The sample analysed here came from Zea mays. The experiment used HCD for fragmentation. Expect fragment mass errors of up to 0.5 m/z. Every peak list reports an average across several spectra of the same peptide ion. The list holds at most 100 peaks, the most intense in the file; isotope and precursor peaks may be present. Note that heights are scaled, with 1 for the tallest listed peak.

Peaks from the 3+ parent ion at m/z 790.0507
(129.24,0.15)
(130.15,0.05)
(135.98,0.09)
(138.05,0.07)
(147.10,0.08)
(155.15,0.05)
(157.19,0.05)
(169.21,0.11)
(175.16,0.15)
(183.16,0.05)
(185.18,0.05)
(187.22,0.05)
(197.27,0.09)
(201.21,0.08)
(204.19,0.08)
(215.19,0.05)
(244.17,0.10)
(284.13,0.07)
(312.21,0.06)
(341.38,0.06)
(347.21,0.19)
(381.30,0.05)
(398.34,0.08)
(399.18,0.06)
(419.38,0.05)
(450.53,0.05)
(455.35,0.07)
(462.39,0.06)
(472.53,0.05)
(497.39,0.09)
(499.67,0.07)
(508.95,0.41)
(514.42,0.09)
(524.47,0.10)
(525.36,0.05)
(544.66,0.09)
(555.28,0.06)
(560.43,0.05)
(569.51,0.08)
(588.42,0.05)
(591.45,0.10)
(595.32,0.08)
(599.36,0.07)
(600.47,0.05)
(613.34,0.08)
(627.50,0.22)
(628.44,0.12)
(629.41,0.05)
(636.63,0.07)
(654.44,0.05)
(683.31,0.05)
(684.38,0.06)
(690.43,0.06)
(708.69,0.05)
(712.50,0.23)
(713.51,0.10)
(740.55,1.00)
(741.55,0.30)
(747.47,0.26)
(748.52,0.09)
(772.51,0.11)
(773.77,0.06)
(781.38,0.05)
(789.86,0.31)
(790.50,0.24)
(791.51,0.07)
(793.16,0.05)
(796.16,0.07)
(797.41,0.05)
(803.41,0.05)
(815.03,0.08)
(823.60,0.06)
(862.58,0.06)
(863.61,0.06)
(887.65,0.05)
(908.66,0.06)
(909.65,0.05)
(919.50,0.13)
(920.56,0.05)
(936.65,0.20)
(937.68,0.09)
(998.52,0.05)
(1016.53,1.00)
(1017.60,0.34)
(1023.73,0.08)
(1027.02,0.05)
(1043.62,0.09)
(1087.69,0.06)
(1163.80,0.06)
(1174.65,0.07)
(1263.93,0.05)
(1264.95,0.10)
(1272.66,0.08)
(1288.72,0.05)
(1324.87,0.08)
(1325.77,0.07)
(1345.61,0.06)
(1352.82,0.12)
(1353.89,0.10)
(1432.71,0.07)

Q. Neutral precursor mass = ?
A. 2367.130 Da, where the mass equals 3 times (m/z − 1.00728).

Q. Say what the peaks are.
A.
* 175.16 = y1 +R
* 347.21 = y3 +GD
* 462.39 = y4 +D
* 591.45 = y5 +E
* 690.43 = y6 +V
* 747.47 = y7 +G
* 919.50 = y9 +GD
* 1016.53 = y10 +P
* 508.95 = y10++
* 1087.69 = y11 +A
* 1174.65 = y12 +S
* 1288.72 = y14 +GG
* 1345.61 = y15 +G
* 1432.71 = y16 +S
* 815.03 = y18++ +PV
* 201.21 = b3++ +DRE
* 514.42 = b4 +L
* 627.50 = b5 +L
* 740.55 = b6 +I
* 419.38 = b7++ +P
* 936.65 = b8 +V
* 1023.73 = b9 +S
* 569.51 = b11++ +GG
* 1352.82 = b14 +GSA
* 157.19 = y1-H2O
* 998.52 = y10-H2O
* 497.39 = b4-NH3
* 244.17 = a2
* 712.50 = a6
* 908.66 = a8
* 628.44 = b5 iso1
* 741.55 = b6 iso1
* 748.52 = y7 iso1
* 920.56 = y9 iso1
* 937.68 = b8 iso1
* 1017.60 = y10 iso1
* 1353.89 = b14 iso1

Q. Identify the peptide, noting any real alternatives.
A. {"DRELLIPVSGGGSAPGDGVEDGDR": "near certain"}

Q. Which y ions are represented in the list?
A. y1, y3, y4, y5, y6, y7, y9, y10, y11, y12, y14, y15, y16 and y18.

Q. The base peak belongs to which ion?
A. The ion observed at m/z 740.55 is b6. It represents the first 6 residues (DRELLI), charge 1+.

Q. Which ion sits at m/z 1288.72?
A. The peak at m/z 1288.72 is y14: the last 14 residues (GGSAPGDGVEDGDR), charge 1+.